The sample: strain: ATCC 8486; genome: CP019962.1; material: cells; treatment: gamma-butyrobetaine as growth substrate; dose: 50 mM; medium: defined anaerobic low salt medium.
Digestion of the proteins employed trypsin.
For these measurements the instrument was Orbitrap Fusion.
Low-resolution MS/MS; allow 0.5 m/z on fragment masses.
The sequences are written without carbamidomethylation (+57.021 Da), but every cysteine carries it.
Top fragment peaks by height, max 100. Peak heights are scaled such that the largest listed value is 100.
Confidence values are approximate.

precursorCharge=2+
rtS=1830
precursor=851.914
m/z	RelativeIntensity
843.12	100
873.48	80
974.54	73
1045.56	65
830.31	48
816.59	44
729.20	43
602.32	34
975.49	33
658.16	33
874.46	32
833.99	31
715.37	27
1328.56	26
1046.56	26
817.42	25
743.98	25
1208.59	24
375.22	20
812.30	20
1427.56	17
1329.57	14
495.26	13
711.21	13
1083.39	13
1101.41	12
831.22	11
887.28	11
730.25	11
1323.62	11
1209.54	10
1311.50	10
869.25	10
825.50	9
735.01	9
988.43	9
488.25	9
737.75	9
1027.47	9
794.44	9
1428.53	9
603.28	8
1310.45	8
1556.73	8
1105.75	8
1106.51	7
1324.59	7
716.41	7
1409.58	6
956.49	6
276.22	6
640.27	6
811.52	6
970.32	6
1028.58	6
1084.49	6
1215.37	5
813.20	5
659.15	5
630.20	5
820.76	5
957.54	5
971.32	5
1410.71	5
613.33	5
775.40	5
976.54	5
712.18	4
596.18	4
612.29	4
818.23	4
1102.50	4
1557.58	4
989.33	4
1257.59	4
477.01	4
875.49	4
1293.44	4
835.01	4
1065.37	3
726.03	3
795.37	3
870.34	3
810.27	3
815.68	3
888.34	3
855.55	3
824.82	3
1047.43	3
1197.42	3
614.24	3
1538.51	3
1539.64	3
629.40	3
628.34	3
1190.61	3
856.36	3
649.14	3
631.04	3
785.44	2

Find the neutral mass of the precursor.
In daltons, 1701.813, from (m/z − 1.00728) × 2.

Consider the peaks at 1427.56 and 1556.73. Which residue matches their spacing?
Delta = 129.17; match: glutamate (E) (residue mass 129.04).

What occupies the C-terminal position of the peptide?
Lysine, i.e. K.

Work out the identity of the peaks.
[(276.22, "y2"), (375.22, "y3"), (488.25, "y4"), (602.32, "y5"), (715.37, "y6"), (816.59, "y7"), (873.48, "y8"), (974.54, "y9"), (1045.56, "y10"), (1208.59, "y11"), (1323.62, "y12"), (743.98, "y13^2"), (495.26, "b4"), (658.16, "b5"), (729.20, "b6"), (830.31, "b7"), (887.28, "b8"), (988.43, "b9"), (1101.41, "b10"), (1215.37, "b11"), (1328.56, "b12"), (1427.56, "b13"), (1556.73, "b14"), (855.55, "y8-18"), (956.49, "y9-18"), (1027.47, "y10-18"), (1190.61, "y11-18"), (735.01, "y13-18^2"), (640.27, "b5-18"), (711.21, "b6-18"), (812.30, "b7-18"), (869.25, "b8-18"), (970.32, "b9-18"), (1083.39, "b10-18"), (1197.42, "b11-18"), (1311.50, "b12-17"), (1409.58, "b13-18"), (630.20, "a5"), (843.12, "prec-18^2"), (603.28, "y5+i"), (659.15, "b5+i"), (716.41, "y6+i"), (730.25, "b6+i"), (813.20, "b7-18+i"), (817.42, "y7+i"), (831.22, "b7+i"), (870.34, "b8-18+i"), (874.46, "y8+i"), (888.34, "b8+i"), (971.32, "b9-18+i"), (975.49, "y9+i"), (989.33, "b9+i"), (1046.56, "y10+i"), (1084.49, "b10-18+i"), (1102.50, "b10+i"), (1209.54, "y11+i"), (1324.59, "y12+i"), (1329.57, "b12+i"), (1428.53, "b13+i"), (1557.58, "b14+i")]

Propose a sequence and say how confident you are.
TDYDYATGTLNIVEK
ID confidence: 0.99